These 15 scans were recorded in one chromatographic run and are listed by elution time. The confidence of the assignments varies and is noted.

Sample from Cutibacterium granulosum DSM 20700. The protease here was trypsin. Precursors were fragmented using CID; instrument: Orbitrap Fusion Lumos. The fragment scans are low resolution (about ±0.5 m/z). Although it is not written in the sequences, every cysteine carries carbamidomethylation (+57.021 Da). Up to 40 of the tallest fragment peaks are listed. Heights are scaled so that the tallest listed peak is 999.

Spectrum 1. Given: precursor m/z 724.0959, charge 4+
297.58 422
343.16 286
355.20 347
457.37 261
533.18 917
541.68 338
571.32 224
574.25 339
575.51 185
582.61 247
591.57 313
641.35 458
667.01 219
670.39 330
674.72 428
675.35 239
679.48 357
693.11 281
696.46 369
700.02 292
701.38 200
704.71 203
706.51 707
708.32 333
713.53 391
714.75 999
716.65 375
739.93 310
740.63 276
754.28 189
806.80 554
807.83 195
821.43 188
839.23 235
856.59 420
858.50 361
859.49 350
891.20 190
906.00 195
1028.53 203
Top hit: RGEIHDESGTVVGSHDGYHHFTIGQ[+0.9840]R selected as M+1
Confidence: 75%
Other candidates: RGEIHDESGTVVGSHDGYHHFTIGQR selected as M+2 [10%]
The 1 Da shift has two readings: isotope or deamidation.
Organism: Cutibacterium granulosum
Marked peaks, taking the likeliest candidate: 343.16 -> b3; 457.37 -> y4-NH3; 541.68 -> b10++; 571.32 -> y15+++ or y9-H2O++; 591.57 -> b11++; 708.32 -> b6; 806.80 -> y14++; 856.59 -> y15++; 906.00 -> y16++; 1028.53 -> y19++

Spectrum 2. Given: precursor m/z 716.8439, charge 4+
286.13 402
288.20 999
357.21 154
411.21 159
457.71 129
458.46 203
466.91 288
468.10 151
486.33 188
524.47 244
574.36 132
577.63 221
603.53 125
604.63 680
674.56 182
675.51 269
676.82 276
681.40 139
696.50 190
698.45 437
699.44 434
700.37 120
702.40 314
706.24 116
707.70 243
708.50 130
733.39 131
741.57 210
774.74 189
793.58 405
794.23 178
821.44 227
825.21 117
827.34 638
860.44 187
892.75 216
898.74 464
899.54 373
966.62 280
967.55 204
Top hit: GIDVTGVSHVVNHECPDDEKTYVHR selected as M+1
Confidence: 90%
Elemental formula: C121H187N37O42S
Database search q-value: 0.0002
Organism: Cutibacterium granulosum
Marked peaks: 286.13 -> b3; 411.21 -> y3; 466.91 -> y7++; 486.33 -> b5; 524.47 -> y8++; 574.36 -> y4; 675.51 -> y5; 741.57 -> y18+++; 774.74 -> y19+++ or y12++; 793.58 -> y20+++; 827.34 -> y21+++; 860.44 -> y22+++; 898.74 -> y23+++; 966.62 -> b18++

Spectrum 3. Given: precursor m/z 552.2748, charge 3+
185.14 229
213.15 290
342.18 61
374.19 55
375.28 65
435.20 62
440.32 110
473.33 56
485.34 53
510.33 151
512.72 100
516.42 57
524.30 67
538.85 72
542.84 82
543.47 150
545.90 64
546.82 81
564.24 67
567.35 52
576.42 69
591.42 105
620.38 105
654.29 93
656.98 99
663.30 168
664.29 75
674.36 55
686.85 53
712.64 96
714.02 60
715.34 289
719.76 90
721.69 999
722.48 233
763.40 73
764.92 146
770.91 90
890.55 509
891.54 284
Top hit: IVEMGGQWVSPGHEK selected as M+1
Confidence: 99%
Elemental formula: C73H112N20O22S
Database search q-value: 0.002
Organism: Cutibacterium granulosum
Marked peaks: 185.14 -> a2; 213.15 -> b2; 342.18 -> b3; 473.33 -> b4; 567.35 -> y5; 591.42 -> y11++; 654.29 -> y6; 656.98 -> y12++; 715.34 -> b7; 721.69 -> y13++; 770.91 -> y14++

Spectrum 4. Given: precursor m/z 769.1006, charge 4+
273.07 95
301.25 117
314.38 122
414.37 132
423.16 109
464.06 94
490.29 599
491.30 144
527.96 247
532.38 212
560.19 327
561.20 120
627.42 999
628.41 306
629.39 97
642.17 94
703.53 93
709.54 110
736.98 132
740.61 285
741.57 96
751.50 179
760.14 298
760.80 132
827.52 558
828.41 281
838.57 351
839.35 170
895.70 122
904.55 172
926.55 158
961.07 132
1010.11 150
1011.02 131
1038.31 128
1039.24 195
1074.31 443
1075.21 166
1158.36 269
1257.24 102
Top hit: VCYHPCEVECNRADLDGAVSIHSVER selected as M+1
Confidence: 90%
Elemental formula: C126H198N40O44S3
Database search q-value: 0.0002
Marked peaks: 314.38 -> y5++; 414.37 -> y7++; 423.16 -> b3; 464.06 -> y8++; 490.29 -> y4; 491.30 -> y4 M+1; 527.96 -> y10++; 560.19 -> b4; 561.20 -> b4 M+1; 627.42 -> y5; 628.41 -> y5 M+1; 642.17 -> y12++; 827.52 -> y7; 828.41 -> y7 M+1; 838.57 -> b13++; 926.55 -> y8; 1010.11 -> b16++; 1038.31 -> b17++; 1074.31 -> b18++; 1257.24 -> y22++

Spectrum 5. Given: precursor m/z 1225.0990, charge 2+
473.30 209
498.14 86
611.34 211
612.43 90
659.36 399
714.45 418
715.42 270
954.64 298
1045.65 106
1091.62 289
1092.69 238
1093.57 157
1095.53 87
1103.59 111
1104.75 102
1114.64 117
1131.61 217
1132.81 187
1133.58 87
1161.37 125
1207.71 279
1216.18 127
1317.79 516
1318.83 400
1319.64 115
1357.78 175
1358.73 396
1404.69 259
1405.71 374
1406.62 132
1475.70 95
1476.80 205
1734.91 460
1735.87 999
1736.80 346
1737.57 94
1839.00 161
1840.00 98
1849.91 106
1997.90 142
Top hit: KLPIFDGMAASPEPMHDIHDAR selected as M+1
Confidence: 90%
Elemental formula: C107H166N30O32S2
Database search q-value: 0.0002
Organism: Cutibacterium granulosum
Marked peaks: 611.34 -> y5; 612.43 -> y5 M+1; 659.36 -> y11++; 714.45 -> b6; 1091.62 -> y9; 1092.69 -> y9 M+1; 1114.64 -> b11-NH3; 1131.61 -> b11; 1317.79 -> y11; 1318.83 -> y11 M+1; 1357.78 -> b13; 1404.69 -> y12; 1475.70 -> y13; 1734.91 -> y16; 1849.91 -> y17

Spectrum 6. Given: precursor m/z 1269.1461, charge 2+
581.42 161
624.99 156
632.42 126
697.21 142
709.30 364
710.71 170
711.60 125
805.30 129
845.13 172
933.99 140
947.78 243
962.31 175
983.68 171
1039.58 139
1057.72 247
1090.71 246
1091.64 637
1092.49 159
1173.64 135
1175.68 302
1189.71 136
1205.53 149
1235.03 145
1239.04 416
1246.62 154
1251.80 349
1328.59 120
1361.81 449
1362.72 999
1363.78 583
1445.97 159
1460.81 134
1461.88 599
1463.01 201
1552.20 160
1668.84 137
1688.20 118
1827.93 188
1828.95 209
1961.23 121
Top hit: VFSGSVAWQIVPAGTNPDKGHDPR selected as M+2
Confidence: 85%
Elemental formula: C113H171N33O34
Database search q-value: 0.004
Marked peaks: 581.42 -> y5; 709.30 -> y6; 962.31 -> b9; 1057.72 -> b10-H2O; 1175.68 -> y11-H2O; 1246.62 -> y12-H2O; 1361.81 -> y13; 1460.81 -> y14

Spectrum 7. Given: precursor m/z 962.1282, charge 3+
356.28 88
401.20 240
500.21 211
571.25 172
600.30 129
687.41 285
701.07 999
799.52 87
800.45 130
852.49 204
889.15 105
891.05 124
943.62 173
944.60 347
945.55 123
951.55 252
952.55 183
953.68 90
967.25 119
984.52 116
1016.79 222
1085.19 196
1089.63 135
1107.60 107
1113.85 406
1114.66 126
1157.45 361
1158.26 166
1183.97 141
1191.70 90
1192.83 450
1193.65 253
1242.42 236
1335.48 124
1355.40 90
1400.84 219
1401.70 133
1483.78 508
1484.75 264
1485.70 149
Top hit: DVWVASGHVGVFNDPLTECLSCHKR selected as M+1
Confidence: 50%
Other candidates: DVWVASGHVGVFN[+0.9840]DPLTECLSCHKR [50%]
The 1 Da shift has two readings: isotope or deamidation.
Organism: Cutibacterium granulosum
Marked peaks, taking the likeliest candidate: 401.20 -> b3; 500.21 -> b4 or y12-H2O+++; 571.25 -> b5; 600.30 -> y4; 687.41 -> y5; 701.07 -> y11++; 800.45 -> y6; 852.49 -> b8; 889.15 -> y14++ or b17-H2O++; 951.55 -> b9; 952.55 -> b9 M+1; 967.25 -> y16++; 1016.79 -> y17++; 1085.19 -> y18++; 1089.63 -> y8 or b11-H2O; 1107.60 -> b11; 1113.85 -> y19++; 1157.45 -> y20++; 1192.83 -> y21++; 1242.42 -> y22++; 1335.48 -> y23++; 1355.40 -> b24++; 1400.84 -> y11; 1401.70 -> y11 M+1; 1483.78 -> b14; 1484.75 -> b14 M+1

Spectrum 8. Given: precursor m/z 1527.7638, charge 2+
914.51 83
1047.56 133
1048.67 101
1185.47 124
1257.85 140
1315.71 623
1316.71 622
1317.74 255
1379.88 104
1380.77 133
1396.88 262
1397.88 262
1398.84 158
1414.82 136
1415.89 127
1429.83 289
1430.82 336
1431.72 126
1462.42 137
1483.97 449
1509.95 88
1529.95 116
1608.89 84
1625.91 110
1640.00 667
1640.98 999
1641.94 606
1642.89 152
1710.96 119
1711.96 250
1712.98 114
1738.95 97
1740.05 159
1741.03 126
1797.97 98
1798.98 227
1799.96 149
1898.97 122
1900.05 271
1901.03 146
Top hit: NTDVVVTNAIQTSAPINPGNSGGALVDSEGR selected as M+1
Confidence: 60%
Other candidates: NTDVVVTNAIQ[+0.9840]TSAPINPGNSGGALVDSEGR [10%]; NTDVVVTN[+0.9840]AIQTSAPINPGNSGGALVDSEGR [10%]
The 1 Da shift has two readings: isotope or deamidation.
Marked peaks, taking the likeliest candidate: 914.51 -> b9; 1047.56 -> y11; 1048.67 -> y11 M+1; 1315.71 -> y14; 1316.71 -> y14 M+1; 1396.88 -> b14-H2O; 1397.88 -> b14-NH3; 1398.84 -> b14-NH3 M+1; 1414.82 -> b14; 1415.89 -> b14 M+1; 1429.83 -> y15; 1640.00 -> y17; 1710.96 -> y18; 1738.95 -> b17; 1797.97 -> y19; 1898.97 -> y20

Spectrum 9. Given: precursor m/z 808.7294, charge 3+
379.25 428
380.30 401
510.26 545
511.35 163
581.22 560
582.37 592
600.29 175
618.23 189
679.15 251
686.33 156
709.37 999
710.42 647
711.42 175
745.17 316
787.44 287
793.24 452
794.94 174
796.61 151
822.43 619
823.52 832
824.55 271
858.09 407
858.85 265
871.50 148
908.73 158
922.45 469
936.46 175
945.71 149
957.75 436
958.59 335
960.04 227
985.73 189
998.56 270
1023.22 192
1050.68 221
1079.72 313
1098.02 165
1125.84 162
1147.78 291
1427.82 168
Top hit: SGPSTGMPTKTEQADLLQAMFGR selected as M+1
Confidence: 65%
Other candidates: SGPSTGMPTKTEQ[+0.9840]ADLLQAMFGR [20%]
The 1 Da shift has two readings: isotope or deamidation.
Marked peaks, taking the likeliest candidate: 379.25 -> y3; 510.26 -> y4; 511.35 -> y4 M+1; 581.22 -> y5; 600.29 -> b7-H2O; 618.23 -> b7; 709.37 -> y6; 745.17 -> b15++; 822.43 -> y7; 858.09 -> b17++; 957.75 -> b19++; 960.04 -> y17-H2O++; 1023.22 -> b20++; 1050.68 -> y9

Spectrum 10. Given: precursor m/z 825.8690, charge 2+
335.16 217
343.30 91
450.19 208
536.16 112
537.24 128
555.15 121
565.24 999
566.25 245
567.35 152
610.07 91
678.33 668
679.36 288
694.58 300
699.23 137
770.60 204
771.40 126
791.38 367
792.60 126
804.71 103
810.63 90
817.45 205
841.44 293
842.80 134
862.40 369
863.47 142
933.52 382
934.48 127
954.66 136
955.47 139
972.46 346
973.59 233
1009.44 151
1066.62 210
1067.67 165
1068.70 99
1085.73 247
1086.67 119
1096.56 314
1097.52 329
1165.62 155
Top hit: SYATMYAAILDDCR selected as M+1
Confidence: 99%
Elemental formula: C70H108N18O24S2
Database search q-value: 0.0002
Organism: Cutibacterium granulosum
Marked peaks: 335.16 -> y2; 450.19 -> y3; 536.16 -> b5-H2O; 537.24 -> b5-NH3; 565.24 -> y4; 566.25 -> y4 M+1; 678.33 -> y5; 679.36 -> y5 M+1; 699.23 -> b6-H2O; 791.38 -> y6; 841.44 -> b8-H2O; 862.40 -> y7; 863.47 -> y7 M+1; 933.52 -> y8; 934.48 -> y8 M+1; 972.46 -> b9; 973.59 -> b9 M+1; 1096.56 -> y9

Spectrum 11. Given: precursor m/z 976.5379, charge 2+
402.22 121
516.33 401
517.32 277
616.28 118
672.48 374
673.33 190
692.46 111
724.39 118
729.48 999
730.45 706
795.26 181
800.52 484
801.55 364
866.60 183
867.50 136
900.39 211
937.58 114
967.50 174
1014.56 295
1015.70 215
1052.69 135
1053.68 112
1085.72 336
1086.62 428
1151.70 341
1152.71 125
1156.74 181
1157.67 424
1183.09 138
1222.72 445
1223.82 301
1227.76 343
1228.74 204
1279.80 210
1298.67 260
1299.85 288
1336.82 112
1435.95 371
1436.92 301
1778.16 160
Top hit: VAALNALAAAADVAGGVN[+0.9840]NIR
Confidence: 70%
Other candidates: VAALNALAAAADVAGGVNN[+0.9840]IR [25%]
Too few site-determining ions to place the modification firmly.
Organism: Cutibacterium granulosum
Marked peaks, taking the likeliest candidate: 402.22 -> y3; 517.32 -> y4; 616.28 -> y5; 724.39 -> b8; 866.60 -> b10; 900.39 -> y9; 937.58 -> b11; 967.50 -> parent-H2O++; 1052.69 -> b12; 1053.68 -> b12 M+1; 1086.62 -> y11; 1151.70 -> b13; 1152.71 -> b13 M+1; 1157.67 -> y12; 1222.72 -> b14; 1223.82 -> b14 M+1; 1228.74 -> y13; 1279.80 -> b15; 1299.85 -> y14; 1336.82 -> b16; 1435.95 -> b17; 1436.92 -> b17 M+1; 1778.16 -> b20

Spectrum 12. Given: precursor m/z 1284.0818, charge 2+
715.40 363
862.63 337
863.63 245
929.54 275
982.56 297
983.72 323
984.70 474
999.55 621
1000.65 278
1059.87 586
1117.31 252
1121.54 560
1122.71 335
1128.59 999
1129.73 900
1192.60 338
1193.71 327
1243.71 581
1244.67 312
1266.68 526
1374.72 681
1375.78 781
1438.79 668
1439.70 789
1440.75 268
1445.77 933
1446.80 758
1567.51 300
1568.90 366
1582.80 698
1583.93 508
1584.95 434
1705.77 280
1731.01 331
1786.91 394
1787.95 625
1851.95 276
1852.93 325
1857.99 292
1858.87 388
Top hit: GFEDFLAGFHAMDEHFATAEPAR selected as M+1
Confidence: 99%
Elemental formula: C116H160N30O35S
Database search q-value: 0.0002
Organism: Cutibacterium granulosum
Marked peaks: 715.40 -> y7; 862.63 -> y8; 929.54 -> y17++; 982.56 -> y9-NH3; 999.55 -> y9; 1000.65 -> y9 M+1; 1059.87 -> y19++; 1117.31 -> y20++; 1121.54 -> b10; 1122.71 -> b10 M+1; 1128.59 -> y10; 1129.73 -> y10 M+1; 1192.60 -> b11; 1243.71 -> y11; 1244.67 -> y11 M+1; 1374.72 -> y12; 1438.79 -> b13; 1445.77 -> y13; 1446.80 -> y13 M+1; 1582.80 -> y14; 1583.93 -> y14 M+1; 1786.91 -> y16; 1851.95 -> b16; 1852.93 -> b16 M+1; 1857.99 -> y17; 1858.87 -> y17 M+1

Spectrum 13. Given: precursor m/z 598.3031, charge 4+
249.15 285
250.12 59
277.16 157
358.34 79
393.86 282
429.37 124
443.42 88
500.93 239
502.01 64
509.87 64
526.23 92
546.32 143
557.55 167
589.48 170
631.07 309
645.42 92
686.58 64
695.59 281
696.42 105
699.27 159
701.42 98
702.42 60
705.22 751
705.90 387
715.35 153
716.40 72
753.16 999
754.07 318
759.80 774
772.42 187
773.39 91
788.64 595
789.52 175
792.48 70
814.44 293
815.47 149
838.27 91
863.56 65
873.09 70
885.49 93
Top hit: IYVHSDVADEFIHAFVAQAEK selected as M+1
Confidence: 99%
Elemental formula: C110H161N27O33
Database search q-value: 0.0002
Organism: Cutibacterium granulosum
Marked peaks: 249.15 -> a2; 277.16 -> b2; 443.42 -> b8++; 500.93 -> b9++ or y9++; 526.23 -> y14+++; 546.32 -> y5; 557.55 -> y10++; 631.07 -> y11++; 645.42 -> y6; 695.59 -> y12++ or b12++; 705.22 -> y19+++; 715.35 -> b6; 716.40 -> b6 M+1; 753.16 -> y13++; 759.80 -> y20+++; 788.64 -> y14++; 792.48 -> y7; 814.44 -> b7; 815.47 -> b7 M+1; 838.27 -> y15++; 863.56 -> y8; 873.09 -> b15++; 885.49 -> b8

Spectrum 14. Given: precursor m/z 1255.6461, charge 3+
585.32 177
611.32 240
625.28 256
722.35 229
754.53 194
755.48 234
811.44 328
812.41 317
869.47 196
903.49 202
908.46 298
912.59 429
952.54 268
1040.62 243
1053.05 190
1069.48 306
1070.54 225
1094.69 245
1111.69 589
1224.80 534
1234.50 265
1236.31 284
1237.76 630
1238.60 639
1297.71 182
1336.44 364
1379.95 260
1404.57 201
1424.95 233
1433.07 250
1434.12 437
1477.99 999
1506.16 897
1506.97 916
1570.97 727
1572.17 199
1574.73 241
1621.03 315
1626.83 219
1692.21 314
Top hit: AGAIAAAVEGPVSAMCPASVLQFHQQAVVIVDEAAASK selected as M+1
Confidence: 15%
Other candidates: AGAIAAAVEGPVSAMCPASVLQFHQQ[+0.9840]AVVIVDEAAASK [5%]; AGAIAAAVEGPVSAMCPASVLQFHQ[+0.9840]QAVVIVDEAAASK [5%]; AGAIAAAVEGPVSAMCPASVLQ[+0.9840]FHQQAVVIVDEAAASK [5%]
Marked peaks, taking the likeliest candidate: 625.28 -> b8; 754.53 -> b9; 811.44 -> b10; 903.49 -> y9; 908.46 -> b11; 1094.69 -> b13; 1234.50 -> y23++; 1506.16 -> y29++

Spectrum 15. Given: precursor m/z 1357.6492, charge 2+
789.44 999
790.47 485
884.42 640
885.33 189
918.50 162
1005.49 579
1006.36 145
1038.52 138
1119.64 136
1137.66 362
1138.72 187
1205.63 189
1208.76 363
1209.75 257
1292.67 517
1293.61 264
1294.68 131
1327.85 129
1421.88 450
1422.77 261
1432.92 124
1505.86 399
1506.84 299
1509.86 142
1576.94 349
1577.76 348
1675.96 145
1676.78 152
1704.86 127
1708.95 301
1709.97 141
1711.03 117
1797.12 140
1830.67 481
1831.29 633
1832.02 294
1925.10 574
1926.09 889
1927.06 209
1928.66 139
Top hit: LGQWDPQNVVAGGVSSLSEPWSGSQQ selected as M+1
Confidence: 90%
Elemental formula: C118H177N33O41
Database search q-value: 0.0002
Organism: Cutibacterium granulosum
Marked peaks: 789.44 -> y7; 790.47 -> y7 M+1; 918.50 -> y8; 1005.49 -> y9; 1006.36 -> y9 M+1; 1038.52 -> b9; 1119.64 -> b10-H2O; 1137.66 -> b10; 1138.72 -> b10 M+1; 1205.63 -> y11; 1208.76 -> b11; 1209.75 -> b11 M+1; 1292.67 -> y12; 1293.61 -> y12 M+1; 1421.88 -> b14; 1422.77 -> b14 M+1; 1505.86 -> y15; 1506.84 -> y15 M+1; 1576.94 -> y16; 1577.76 -> y16 M+1; 1675.96 -> y17; 1676.78 -> y17 M+1; 1708.95 -> b17; 1709.97 -> b17 M+1; 1925.10 -> b19